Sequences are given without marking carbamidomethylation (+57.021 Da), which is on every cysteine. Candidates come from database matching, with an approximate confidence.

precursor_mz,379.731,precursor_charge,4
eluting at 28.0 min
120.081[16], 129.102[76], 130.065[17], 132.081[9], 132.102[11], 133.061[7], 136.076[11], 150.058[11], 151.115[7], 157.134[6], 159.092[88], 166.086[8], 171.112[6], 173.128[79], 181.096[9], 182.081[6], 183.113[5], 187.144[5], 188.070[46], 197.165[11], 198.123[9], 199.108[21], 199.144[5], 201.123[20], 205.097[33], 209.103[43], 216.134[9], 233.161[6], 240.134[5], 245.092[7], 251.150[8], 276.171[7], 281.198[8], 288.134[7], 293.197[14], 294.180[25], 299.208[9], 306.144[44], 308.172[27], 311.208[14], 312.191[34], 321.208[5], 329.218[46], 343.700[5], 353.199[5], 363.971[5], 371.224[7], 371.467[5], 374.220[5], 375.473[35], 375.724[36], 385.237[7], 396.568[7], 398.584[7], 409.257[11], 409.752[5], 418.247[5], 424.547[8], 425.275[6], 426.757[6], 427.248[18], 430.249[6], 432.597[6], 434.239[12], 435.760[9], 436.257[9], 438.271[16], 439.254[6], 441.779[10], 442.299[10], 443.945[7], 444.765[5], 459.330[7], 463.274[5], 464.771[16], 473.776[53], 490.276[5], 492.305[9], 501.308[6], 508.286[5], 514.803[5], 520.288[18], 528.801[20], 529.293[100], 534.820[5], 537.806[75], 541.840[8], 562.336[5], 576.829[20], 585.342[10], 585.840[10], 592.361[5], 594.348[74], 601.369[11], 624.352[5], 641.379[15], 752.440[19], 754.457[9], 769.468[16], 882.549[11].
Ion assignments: 205.097 y1+, 306.144 y2+, 434.239 y3+, 562.336 y4+, 409.257 y6++, 473.776 y7++, 537.806 y8++, 594.348 y9++, 396.568 y9+++, 463.274 y11+++, 216.134 b2+, 329.218 b3+, 442.299 b4+, 541.840 b9++, 288.134 y2-H2O+, 464.771 y7-H2O++, 528.801 y8-H2O++, 529.293 y8-NH3++, 585.342 y9-H2O++, 585.840 y9-NH3++, 198.123 b2-H2O+, 199.108 b2-NH3+, 311.208 b3-H2O+, 312.191 b3-NH3+, 425.275 b4-NH3+, 375.473 p-NH3++++, 173.128 SI-CO internal, 183.113 SI-H2O internal, 201.123 SI internal, 159.092 immonium W, 375.724 p-NH3++++ isotope
Top hit: KSILQERVKKTW
Probability correct: 99%
Modifications: none; Formula: C69H118N20O18; Explained intensity: 54%; Cleavages seen: 10 of 11; Taxon: Homo sapiens; Observed mass: 1514.895 Da

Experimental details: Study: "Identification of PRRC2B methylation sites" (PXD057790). Species sampled: Homo sapiens. The study asks whether arginines in the RG-rich regions of the human RNA-binding protein PRRC2B are methylated. HA-tagged PRRC2B was immunoprecipitated from transfected HEK 293T cells, digested with chymotrypsin and analysed by LC-MS/MS to map methylated arginines. Anti-HA immunoprecipitation from HEK 293T cells; S-trap digestion with chymotrypsin, reduction and alkylation, Oasis HLB cleanup; nanoAcquity nanoLC on Q Exactive Plus, DDA Top10; Proteome Discoverer search for arginine methylation. Conditions of this sample: strain: HEK 293T; extract: chymotrypsin digest. Proteolytic enzyme: chymotrypsin. The fragments were produced by HCD.